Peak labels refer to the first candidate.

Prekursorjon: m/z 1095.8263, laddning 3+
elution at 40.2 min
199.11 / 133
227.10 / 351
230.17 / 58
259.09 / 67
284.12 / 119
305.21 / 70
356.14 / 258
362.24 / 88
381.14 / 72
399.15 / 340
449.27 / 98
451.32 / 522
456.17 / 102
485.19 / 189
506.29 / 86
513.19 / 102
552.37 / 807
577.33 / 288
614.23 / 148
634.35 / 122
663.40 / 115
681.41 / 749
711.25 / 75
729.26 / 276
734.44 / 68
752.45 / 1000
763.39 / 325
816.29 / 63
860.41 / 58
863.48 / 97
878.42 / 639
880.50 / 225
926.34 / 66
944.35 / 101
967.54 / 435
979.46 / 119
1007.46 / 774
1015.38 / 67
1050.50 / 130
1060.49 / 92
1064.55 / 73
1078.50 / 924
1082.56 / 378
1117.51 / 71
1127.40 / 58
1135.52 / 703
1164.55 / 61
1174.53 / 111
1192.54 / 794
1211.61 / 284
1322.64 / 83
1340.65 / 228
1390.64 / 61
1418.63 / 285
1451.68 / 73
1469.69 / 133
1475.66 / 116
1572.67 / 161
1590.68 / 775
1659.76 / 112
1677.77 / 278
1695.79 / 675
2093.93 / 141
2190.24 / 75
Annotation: 451.32 is y1 +K[TMTpro] | 552.37 is y2 +T | 681.41 is y3 +E | 752.45 is y4 +A | 880.50 is y5 +Q | 967.54 is y6 +S | 1082.56 is y7 +D | 1211.61 is y8 +E | 1340.65 is y9 +E | 1469.69 is y10 +E | 1695.79 is y12 +PE | 2093.93 is y16 | 362.24 is b1 +[TMTpro]-G | 449.27 is b2 +S | 506.29 is b3 +G | 577.33 is b4 +A | 634.35 is b5 +G | 763.39 is b6 +E | 878.42 is b7 +D | 1007.46 is b8 +E | 1078.50 is b9 +A | 1135.52 is b10 +G | 1192.54 is b11 +G | 1418.63 is b13 +PE | 1475.66 is b14 +G | 1590.68 is b15 +D | 663.40 is y3-H2O | 734.44 is y4-H2O | 863.48 is y5-NH3 | 1064.55 is y7-H2O | 1322.64 is y9-H2O | 1451.68 is y10-H2O | 1677.77 is y12-H2O | 860.41 is b7-H2O | 1060.49 is b9-H2O | 1117.51 is b10-H2O | 1174.53 is b11-H2O | 1572.67 is b15-H2O | 979.46 is a8 | 1050.50 is a9 | 1164.55 is a11 | 1390.64 is a13 | 199.11 is int PE-CO | 227.10 is int PE | 259.09 is int EE | 284.12 is int GPE | 356.14 is int PEE | 399.15 is int PEGD | 485.19 is int PEEE | 614.23 is int PEEEE | 729.26 is int PEEEED | 305.21 is tag ion
Sequences that fit:
* [TMTpro]-GSGAGEDEAGGPEGDPEEEEDSQAETK[TMTpro] [99%]
PTMs: a TMTpro tag on the N-terminus and a TMTpro tag on K27 | Elemental formula: C120[13C]14H207N31[15N]4O60 | Theoretical neutral mass: 3284.4574 Da | Precursor error: -0.1 ppm | Cleavages seen: 24 of 26 | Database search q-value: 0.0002 | Protein match: Transforming, acidic coiled-coil containing protein 1 (Tacc1, A0ABK0LGK2) | Organism: Rattus norvegicus

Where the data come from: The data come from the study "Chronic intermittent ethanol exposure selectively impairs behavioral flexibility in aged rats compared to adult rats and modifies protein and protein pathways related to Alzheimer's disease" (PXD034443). The sample was obtained from Rattus norvegicus. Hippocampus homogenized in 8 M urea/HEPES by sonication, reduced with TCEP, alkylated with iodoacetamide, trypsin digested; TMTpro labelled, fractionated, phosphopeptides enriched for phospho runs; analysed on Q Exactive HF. The sample: material: hippocampus; time: aged (70 weeks old at start); tmt mix: ethanol gavage and water gavage rats; fraction: 11. The protein sample was treated with trypsin for digestion. Spectra were acquired on Q Exactive HF.